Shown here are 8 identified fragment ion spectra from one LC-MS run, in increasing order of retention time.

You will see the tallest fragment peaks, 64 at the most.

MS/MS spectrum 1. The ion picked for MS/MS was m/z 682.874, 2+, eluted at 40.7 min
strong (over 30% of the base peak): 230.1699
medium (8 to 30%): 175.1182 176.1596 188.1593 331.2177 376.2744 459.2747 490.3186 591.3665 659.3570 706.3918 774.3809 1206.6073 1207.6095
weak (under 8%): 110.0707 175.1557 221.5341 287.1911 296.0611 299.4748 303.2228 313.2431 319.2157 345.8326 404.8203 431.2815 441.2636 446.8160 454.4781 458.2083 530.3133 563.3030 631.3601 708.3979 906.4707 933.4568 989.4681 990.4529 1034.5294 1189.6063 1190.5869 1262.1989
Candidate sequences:
- [+229.1629]-TQAEN[+0.9840]TNK[+229.1629]: confident
Formula: C51[13C]8H99N13[15N]2O21 | Matched intensity: 64% | Bonds covered: 7 of 7 | Source protein: B-cell receptor-associated protein 29 (BCAP29, Q9UHQ4)
Peak labels:
  230.1699 whole tag
  303.2228 a1
  331.2177 b1
  376.2744 y1
  431.2815 a2
  441.2636 b2-H2O
  459.2747 b2
  490.3186 y2
  530.3133 b3
  591.3665 y3
  631.3601 a4
  659.3570 b4
  706.3918 y4
  774.3809 b5
  906.4707 y6
  989.4681 b7
  1034.5294 y7

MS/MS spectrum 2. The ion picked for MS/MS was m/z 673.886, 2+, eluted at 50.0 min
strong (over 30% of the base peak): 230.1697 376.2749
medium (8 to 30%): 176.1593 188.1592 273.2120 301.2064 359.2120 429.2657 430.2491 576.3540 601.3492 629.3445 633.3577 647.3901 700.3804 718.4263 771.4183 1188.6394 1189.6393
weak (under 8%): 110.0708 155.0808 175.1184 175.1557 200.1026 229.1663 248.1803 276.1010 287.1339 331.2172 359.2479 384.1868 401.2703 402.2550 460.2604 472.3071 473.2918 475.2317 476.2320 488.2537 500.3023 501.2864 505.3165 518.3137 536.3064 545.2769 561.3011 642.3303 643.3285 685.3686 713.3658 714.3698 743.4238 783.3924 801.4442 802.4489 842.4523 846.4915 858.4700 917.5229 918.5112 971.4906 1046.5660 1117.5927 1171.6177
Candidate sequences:
- [+229.1629]-AQ[+0.9840]AQAAAEK[+229.1629]: fairly confident
Formula: C52[13C]8H101N13[15N]2O19 | Matched intensity: 64% | Bonds covered: 8 of 8 | Source protein: Plectin (PLEC, Q15149)
Peak labels:
  200.1026 int. AQ
  230.1697 whole tag
  273.2120 a1
  301.2064 b1
  359.2479 y1-NH3
  376.2749 y1
  402.2550 a2
  430.2491 b2
  473.2918 a3
  501.2864 b3
  505.3165 y2
  576.3540 y3
  601.3492 a4
  629.3445 b4
  647.3901 y4
  700.3804 b5
  718.4263 y5
  743.4238 a6
  771.4183 b6
  842.4523 b7
  846.4915 y6
  917.5229 y7
  971.4906 b8
  1046.5660 y8

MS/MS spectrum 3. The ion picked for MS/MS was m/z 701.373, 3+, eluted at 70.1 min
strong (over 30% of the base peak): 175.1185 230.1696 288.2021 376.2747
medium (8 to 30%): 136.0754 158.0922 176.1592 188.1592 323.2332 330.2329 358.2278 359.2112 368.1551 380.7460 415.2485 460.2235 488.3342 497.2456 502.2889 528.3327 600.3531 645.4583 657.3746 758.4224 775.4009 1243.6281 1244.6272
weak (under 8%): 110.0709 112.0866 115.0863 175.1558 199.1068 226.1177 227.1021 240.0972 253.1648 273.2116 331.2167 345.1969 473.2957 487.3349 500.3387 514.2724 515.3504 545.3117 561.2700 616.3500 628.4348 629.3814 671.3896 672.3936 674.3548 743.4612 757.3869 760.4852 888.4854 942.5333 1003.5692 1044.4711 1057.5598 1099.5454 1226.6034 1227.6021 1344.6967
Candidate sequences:
- [+229.1629]-QGIETPEDQN[+0.9840]DLRK[+229.1629]: fairly confident
Formula: C83[13C]8H150N22[15N]2O32 | Matched intensity: 47% | Bonds covered: 10 of 13 | Source protein: Splicing factor 1 (SF1, Q15637)
Peak labels:
  112.0866 R-NH3 immonium
  230.1696 whole tag
  323.2332 y3++
  330.2329 a1
  358.2278 b1
  376.2747 y1
  380.7460 y4++
  415.2485 b2
  500.3387 a3
  502.2889 y6++
  515.3504 y2-NH3
  528.3327 b3
  628.4348 y3-NH3
  629.3814 a4
  645.4583 y3
  657.3746 b4
  743.4612 y4-NH3
  758.4224 b5
  760.4852 y4
  1003.5692 y6
  1099.5454 b8
  1227.6021 b9
  1344.6967 y9

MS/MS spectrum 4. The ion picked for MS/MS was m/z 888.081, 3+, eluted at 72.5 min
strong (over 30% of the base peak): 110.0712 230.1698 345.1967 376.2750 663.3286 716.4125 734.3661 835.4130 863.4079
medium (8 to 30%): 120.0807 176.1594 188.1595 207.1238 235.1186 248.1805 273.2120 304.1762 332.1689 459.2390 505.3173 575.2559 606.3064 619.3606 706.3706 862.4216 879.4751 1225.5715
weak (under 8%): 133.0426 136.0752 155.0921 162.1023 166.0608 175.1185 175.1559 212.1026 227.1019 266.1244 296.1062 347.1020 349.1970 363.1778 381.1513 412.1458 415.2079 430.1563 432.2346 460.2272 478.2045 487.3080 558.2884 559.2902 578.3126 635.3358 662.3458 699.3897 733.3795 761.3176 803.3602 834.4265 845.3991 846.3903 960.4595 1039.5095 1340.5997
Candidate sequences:
- [+229.1629]-N[+0.9840]NFGAEPPHQN[+0.9840]GEC[+57.0215]YPNEK[+229.1629]: fairly confident
Formula: C109[13C]8H170N28[15N]2O39S | Matched intensity: 85% | Bonds covered: 16 of 18 | Source protein: Heat shock protein 105 kDa (HSPH1, Q92598)
Peak labels:
  110.0712 H immonium
  120.0807 F immonium
  133.0426 C(cam) immonium
  136.0752 Y immonium
  207.1238 int. PH-CO
  212.1026 int. PN
  227.1019 int. EP
  230.1698 whole tag
  235.1186 int. PH
  266.1244 int. HQ
  332.1689 int. PPH
  345.1967 b1
  347.1020 int. GEC[+57.0215]
  363.1778 int. PHQ
  376.2750 y1
  381.1513 int. HQN[+0.9840]
  430.1563 int. QN[+0.9840]GE
  459.2390 b2
  460.2272 int. PPHQ
  478.2045 int. PHQN[+0.9840]
  487.3080 y2-H2O
  505.3173 y2
  575.2559 int. PPHQN[+0.9840]
  578.3126 a3
  606.3064 b3
  619.3606 y3
  635.3358 a4
  663.3286 b4
  699.3897 y4-NH3
  706.3706 a5
  716.4125 y4
  734.3661 b5
  803.3602 y11++
  835.4130 a6
  845.3991 b6-H2O
  863.4079 b6
  879.4751 y5
  960.4595 b7
  1039.5095 y6
  1225.5715 y8
  1340.5997 y9

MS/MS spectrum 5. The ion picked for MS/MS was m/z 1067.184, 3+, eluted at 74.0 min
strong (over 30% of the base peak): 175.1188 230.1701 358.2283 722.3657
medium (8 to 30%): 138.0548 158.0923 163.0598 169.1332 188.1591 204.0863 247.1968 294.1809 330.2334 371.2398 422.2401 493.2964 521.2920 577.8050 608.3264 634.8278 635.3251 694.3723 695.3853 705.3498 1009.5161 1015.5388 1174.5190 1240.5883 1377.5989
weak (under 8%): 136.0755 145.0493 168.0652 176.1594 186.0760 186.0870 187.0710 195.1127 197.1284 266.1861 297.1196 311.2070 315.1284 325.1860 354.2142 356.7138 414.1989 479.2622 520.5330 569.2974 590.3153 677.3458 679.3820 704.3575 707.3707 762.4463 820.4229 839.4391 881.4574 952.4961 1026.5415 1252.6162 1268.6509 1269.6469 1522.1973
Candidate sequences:
- [+229.1629]-QYSNPPVQGEVMEGADNQGAGEQGRPVR: fairly confident
Formula: C130[13C]4H212N41[15N]O47S | Matched intensity: 74% | Bonds covered: 11 of 27 | Source protein: Y-box-binding protein 1 (YBX1, P67809)
Peak labels:
  136.0755 Y immonium
  158.0923 y1-NH3
  169.1332 int. PV-CO
  175.1188 y1
  186.0870 int. QG
  187.0710 int. GE
  195.1127 int. PP
  197.1284 int. PV
  230.1701 whole tag
  294.1809 int. PPV
  297.1196 int. QGE-H2O
  315.1284 int. QGE
  325.1860 int. PVQ
  330.2334 a1
  354.2142 y3-NH3
  356.7138 y6++
  358.2283 b1
  371.2398 y3
  414.1989 int. VQGE
  422.2401 int. PPVQ
  479.2622 int. PPVQG
  493.2964 a2
  521.2920 b2
  577.8050 y11++
  590.3153 b3-H2O
  608.3264 b3
  634.8278 y12++
  635.3251 y12++ isotope
  694.3723 a4
  704.3575 b4-H2O
  722.3657 b4
  881.4574 y8-NH3
  952.4961 y9-NH3
  1009.5161 y10-NH3
  1015.5388 b7
  1026.5415 y10
  1268.6509 y12
  1269.6469 y12 isotope

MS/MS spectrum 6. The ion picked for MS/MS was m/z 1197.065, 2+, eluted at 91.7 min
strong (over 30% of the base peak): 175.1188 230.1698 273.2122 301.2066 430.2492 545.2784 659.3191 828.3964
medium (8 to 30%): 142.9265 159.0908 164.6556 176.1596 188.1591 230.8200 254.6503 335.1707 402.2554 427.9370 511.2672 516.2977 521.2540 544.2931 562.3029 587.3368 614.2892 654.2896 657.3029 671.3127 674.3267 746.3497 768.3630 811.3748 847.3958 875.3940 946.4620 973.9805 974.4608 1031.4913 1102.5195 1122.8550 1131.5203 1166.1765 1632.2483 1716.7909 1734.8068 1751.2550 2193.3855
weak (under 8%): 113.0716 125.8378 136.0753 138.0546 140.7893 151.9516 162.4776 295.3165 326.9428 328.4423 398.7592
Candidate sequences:
- [+229.1629]-AENN[+0.9840]SEVGASGYGVPGPTWDR: fairly confident
- [+229.1629]-AEN[+0.9840]NSEVGASGYGVPGPTWDR: doubtful
Formula: C100[13C]4H154N27[15N]O37 | Matched intensity: 67% | Bonds covered: 12 of 20 | Source protein: ATP-dependent RNA helicase A (DHX9, Q08211)
Peak labels, assuming the first:
  136.0753 Y immonium
  159.0908 W immonium
  175.1188 y1
  230.1698 whole tag
  273.2122 a1
  301.2066 b1
  402.2554 a2
  430.2492 b2
  516.2977 a3
  544.2931 b3
  654.2896 int. PGPTWD
  657.3029 y5-NH3
  659.3191 b4
  674.3267 y5
  746.3497 b5
  811.3748 y7-NH3
  828.3964 y7
  847.3958 a6
  875.3940 b6
  946.4620 a7
  974.4608 b7
  1031.4913 b8
  1102.5195 b9
  1716.7909 y17-H2O
  1734.8068 y17

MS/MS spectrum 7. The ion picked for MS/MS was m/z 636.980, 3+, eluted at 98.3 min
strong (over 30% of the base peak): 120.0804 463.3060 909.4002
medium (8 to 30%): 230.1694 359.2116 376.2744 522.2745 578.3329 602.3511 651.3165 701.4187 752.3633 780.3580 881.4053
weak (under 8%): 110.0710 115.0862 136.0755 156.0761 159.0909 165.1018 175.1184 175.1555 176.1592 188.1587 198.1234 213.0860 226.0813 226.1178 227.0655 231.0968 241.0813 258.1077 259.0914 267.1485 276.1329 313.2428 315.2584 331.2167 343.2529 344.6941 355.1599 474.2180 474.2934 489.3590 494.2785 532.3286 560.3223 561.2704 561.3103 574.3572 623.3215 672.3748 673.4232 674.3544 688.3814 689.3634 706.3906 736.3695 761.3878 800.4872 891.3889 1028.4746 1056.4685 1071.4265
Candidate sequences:
- [+229.1629]-EYEEEFFQN[+0.9840]SK[+229.1629]: confident
Formula: C81[13C]8H127N15[15N]2O29 | Matched intensity: 78% | Bonds covered: 10 of 10 | Source protein: Dynamin-like GTPase OPA1, mitochondrial (OPA1, O60313)
Peak labels:
  120.0804 F immonium
  136.0755 Y immonium
  230.1694 whole tag
  231.0968 int. EE-CO
  241.0813 int. EE-H2O
  259.0914 int. EE
  276.1329 int. FQ
  331.2167 a1
  344.6941 y4-H2O++
  359.2116 b1
  376.2744 y1
  463.3060 y2
  494.2785 a2
  522.2745 b2
  560.3223 y3-H2O
  561.3103 y3-NH3
  578.3329 y3
  623.3215 a3
  651.3165 b3
  688.3814 y4-H2O
  689.3634 y4-NH3
  706.3906 y4
  752.3633 a4
  780.3580 b4
  881.4053 a5
  891.3889 b5-H2O
  909.4002 b5
  1028.4746 a6
  1056.4685 b6

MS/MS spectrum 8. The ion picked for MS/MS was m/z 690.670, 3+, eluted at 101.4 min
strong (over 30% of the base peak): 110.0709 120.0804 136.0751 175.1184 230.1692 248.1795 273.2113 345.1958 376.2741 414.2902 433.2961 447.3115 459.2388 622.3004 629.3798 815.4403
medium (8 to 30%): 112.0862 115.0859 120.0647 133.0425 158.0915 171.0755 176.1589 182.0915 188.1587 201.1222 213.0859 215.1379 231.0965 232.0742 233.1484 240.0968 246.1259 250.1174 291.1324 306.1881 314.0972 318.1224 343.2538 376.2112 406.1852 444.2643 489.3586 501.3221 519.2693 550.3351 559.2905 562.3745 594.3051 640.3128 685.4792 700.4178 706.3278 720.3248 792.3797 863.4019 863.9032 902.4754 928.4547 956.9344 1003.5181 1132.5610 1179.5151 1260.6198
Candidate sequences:
- [+229.1629]-N[+0.9840]NYLREEEC[+57.0215]ILAC[+57.0215]R: confident
Formula: C83[13C]4H141N24[15N]O29S2 | Matched intensity: 38% | Bonds covered: 8 of 13 | Source protein: Kunitz-type protease inhibitor 1 (SPINT1, O43278)
Peak labels:
  112.0862 R-NH3 immonium
  133.0425 C(cam) immonium
  136.0751 Y immonium
  158.0915 y1-NH3
  175.1184 y1
  230.1692 whole tag
  318.1224 y2-NH3
  345.1958 b1
  406.1852 y3
  459.2388 b2
  519.2693 y4
  594.3051 a3
  622.3004 b3
  792.3797 y6
  863.4019 y13++
  863.9032 y13++ isotope
  1179.5151 y9

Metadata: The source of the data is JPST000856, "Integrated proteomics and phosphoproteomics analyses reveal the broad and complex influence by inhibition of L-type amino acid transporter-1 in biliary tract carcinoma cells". The origin of the sample is Homo sapiens. Conditions of this sample: strain: KKU-213; material: biliary tract cancer cells; extract: whole proteome. Proteolysis: trypsin. For these measurements the instrument was Q Exactive.